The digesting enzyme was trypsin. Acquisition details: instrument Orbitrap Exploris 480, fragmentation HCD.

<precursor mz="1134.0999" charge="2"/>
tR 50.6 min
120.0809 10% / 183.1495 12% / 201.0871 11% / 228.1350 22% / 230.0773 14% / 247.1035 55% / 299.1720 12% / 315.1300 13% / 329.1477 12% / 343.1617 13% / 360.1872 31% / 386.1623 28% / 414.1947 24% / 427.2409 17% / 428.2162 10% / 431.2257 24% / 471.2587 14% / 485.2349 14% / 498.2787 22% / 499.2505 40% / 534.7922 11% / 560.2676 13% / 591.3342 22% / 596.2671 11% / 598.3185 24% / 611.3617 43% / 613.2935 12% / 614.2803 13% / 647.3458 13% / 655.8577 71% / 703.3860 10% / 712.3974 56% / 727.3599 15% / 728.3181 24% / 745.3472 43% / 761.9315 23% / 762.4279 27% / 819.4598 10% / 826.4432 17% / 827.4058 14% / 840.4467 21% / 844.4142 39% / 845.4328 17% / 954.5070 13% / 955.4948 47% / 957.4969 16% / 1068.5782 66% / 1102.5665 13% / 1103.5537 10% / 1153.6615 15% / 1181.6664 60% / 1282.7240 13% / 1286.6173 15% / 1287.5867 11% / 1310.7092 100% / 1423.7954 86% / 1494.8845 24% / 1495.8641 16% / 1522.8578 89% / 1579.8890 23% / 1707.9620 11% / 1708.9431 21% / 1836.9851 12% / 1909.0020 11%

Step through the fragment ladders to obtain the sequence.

The neutral mass calculated from the precursor m/z 1134.0999 and charge 2+ is 2266.185 Da.

y-ion ladder, read starting at the C-terminus, from H2O plus a proton (19.018):
y2 247.1035: +228.0857 = possibly M + P, or N + N (order not shown)
y3 360.1872: +113.0837 = L/I
y4 431.2257: +71.0385 = A
y5 560.2676: +129.0419 = E
y 745.3472: +185.0796 = possibly A + N, or G + Q (order not shown)
y 844.4142: +99.0670 = V
y 957.4969: +113.0827 = L/I
End of the y ladder to MH+: 1309.70 = an unassigned stretch

Reading from the N-terminal end, the b series starts at a proton (1.007):
b 427.2409: +426.2336 = an unassigned stretch
b 498.2787: +71.0378 = A
b 611.3617: +113.0830 = L/I
b 826.4432: +215.0815 = possibly N + T, or Q + S (order not shown)
b 955.4948: +129.0516 = E
b 1068.5782: +113.0834 = L/I
b 1181.6664: +113.0882 = L/I
b 1310.7092: +129.0428 = E
b 1423.7954: +113.0862 = L/I
b 1522.8578: +99.0624 = V
b 1579.8890: +57.0312 = G
b 1836.9851: +257.0961 = possibly E + Q (order not shown)

b 1579.8890 plus y 560.2676 differs from the neutral mass plus two protons by 128.04 = possibly Q, or A + G (order not shown)

Together the steps give (426.2336 Da)AL(215.0815 Da)ELLELVG(128.04 Da)EAL(228.0857 Da), with each open stretch written as its mass. Leu and Ile weigh the same, so both are written L.

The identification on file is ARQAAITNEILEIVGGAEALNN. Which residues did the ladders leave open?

Gap 426.2336 -> ARQA (426.234)
Gap 215.0815 -> TN (215.091)
Gap 128.04 -> GA (128.059)
Gap 228.0857 -> NN (228.086)
The whole peptide comes to 2266.192 Da, against 2266.185 measured.

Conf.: fairly confident, 90%
Peak annotations:
y2 247.1035
y3 360.1872
y4 431.2257
y5 560.2676
y8 745.3472
y9 844.4142
y10 957.4969
b4 427.2409
b5 498.2787
b6 611.3617
b8 826.4432
b9 955.4948
b10 1068.5782
b11 1181.6664
b11^2 591.3342
b12 1310.7092
b12^2 655.8577
b13 1423.7954
b14 1522.8578
b14^2 761.9315
b15 1579.8890
b18 1836.9851
b19^2 954.5070
y2-NH3 230.0773
y3-NH3 343.1617
y4-NH3 414.1947
y6-H2O 613.2935
y6-NH3 614.2803
y8-NH3 728.3181
b12-NH3^2 647.3458
b13-H2O^2 703.3860
a11 1153.6615
internal AE 201.0871
internal LN 228.1350
internal ALN 299.1720
internal GGAE 315.1300
internal GAEA 329.1477
internal EALN 428.2162
b14^2 13C 762.4279